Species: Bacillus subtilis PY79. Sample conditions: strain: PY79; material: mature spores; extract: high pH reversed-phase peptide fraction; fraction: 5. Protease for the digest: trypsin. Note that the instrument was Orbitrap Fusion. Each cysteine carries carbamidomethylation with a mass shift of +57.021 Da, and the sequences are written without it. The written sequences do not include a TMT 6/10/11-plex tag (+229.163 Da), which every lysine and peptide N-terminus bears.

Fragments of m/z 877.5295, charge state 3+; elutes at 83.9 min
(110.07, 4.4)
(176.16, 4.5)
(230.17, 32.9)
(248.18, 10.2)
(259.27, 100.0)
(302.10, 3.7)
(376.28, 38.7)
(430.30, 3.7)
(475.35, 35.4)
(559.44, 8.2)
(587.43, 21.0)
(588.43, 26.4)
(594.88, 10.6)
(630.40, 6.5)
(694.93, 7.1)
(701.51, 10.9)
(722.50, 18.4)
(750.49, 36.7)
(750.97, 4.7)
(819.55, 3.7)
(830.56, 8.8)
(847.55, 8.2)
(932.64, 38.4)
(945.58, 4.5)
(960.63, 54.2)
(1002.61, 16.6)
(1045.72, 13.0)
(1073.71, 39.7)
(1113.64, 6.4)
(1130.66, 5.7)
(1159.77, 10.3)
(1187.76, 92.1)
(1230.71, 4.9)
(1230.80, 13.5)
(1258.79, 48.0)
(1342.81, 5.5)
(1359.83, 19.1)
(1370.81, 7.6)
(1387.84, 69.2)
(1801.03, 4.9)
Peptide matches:
1) KYPLLNAEIQGDELIVK, 99%
Chemical formula: C113[13C]12H207N24[15N]3O33; Error: +0.1 ppm; Matched intensity: 79%; Bonds covered: 16 of 16; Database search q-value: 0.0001; Protein: Dihydrolipoyllysine-residue succinyltransferase component of 2-oxoglutarate dehydrogenase complex (odhB, P16263); Measured neutral mass: 2629.567 Da; Residues whose order the peaks leave open: none
Marked peaks: 376.28 [y1] | 475.35 [y2] | 588.43 [y3] | 701.51 [y4] | 830.56 [y5] | 945.58 [y6] | 1002.61 [y7] | 1130.66 [y8] | 587.43 [b1] | 750.49 [b2] | 847.55 [b3] | 960.63 [b4] | 1073.71 [b5] | 1187.76 [b6] | 1258.79 [b7] | 1387.84 [b8] | 750.97 [b9^2] | 1801.03 [b12] | 1113.64 [y8-NH3] | 1370.81 [b8-NH3] | 559.44 [a1] | 722.50 [a2] | 819.55 [a3] | 932.64 [a4] | 1045.72 [a5] | 1159.77 [a6] | 1230.80 [a7] | 302.10 [int GDE] | 230.17 [intact tag]